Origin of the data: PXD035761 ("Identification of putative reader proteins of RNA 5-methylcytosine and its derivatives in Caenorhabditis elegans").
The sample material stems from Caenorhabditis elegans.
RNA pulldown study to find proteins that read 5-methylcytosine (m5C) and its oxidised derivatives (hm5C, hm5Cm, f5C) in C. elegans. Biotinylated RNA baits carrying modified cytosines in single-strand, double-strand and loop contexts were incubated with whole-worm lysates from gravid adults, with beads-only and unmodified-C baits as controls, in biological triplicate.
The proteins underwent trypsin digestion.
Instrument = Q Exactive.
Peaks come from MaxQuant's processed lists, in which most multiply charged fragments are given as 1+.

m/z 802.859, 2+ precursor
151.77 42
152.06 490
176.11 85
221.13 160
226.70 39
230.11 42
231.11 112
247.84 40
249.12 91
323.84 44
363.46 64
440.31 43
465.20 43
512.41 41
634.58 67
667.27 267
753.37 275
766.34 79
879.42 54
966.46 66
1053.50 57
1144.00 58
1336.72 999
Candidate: FTTDSSSLVSC[Carbamidomethyl]GTDK
Conf.: 99%
Formula: C65H105N17O28S
Bond coverage: 7 of 14
Protein: U5 small nuclear ribonucleoprotein 40 kDa protein (snrp-40.1, Q19211)
Position in protein: 89-103
Taxon: Caenorhabditis elegans
Observed mass: 1603.703 Da
Order not fixed by the main ion series: F1-T2, T3-D4, S10-K15
Peak assignments: y6 (667.27) | y7 (766.34) | y8 (879.42) | y9 (966.46) | y10 (1053.50) | b2 (249.12) | b4 (465.20) | b2-H2O (231.11) | a2 (221.13)